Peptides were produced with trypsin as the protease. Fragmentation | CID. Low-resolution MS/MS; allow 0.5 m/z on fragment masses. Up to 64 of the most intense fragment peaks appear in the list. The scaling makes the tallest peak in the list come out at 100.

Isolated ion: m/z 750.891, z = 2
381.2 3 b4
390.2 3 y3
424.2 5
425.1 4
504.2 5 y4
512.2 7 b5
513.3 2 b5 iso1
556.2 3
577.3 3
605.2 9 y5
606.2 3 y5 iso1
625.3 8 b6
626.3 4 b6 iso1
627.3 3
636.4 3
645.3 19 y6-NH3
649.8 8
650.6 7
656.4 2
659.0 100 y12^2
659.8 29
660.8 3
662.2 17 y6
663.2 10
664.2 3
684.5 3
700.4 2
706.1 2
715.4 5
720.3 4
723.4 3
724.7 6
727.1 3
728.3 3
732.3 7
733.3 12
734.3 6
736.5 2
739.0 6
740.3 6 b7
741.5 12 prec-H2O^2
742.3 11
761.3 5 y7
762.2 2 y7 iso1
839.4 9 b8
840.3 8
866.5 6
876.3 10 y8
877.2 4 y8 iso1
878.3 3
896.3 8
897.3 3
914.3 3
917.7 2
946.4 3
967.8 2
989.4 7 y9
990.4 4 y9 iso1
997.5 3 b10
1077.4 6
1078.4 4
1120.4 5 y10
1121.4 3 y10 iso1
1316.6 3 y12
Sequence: ALPVMIDVGTNNEK, 99%
Molecular formula: C64H109N17O22S
Calculated mass: 1499.7654 Da
Explained intensity: 56%
Observed mass: 1499.767 Da
Residues the ladder does not order: A1-L2, P3-V4, N12-K14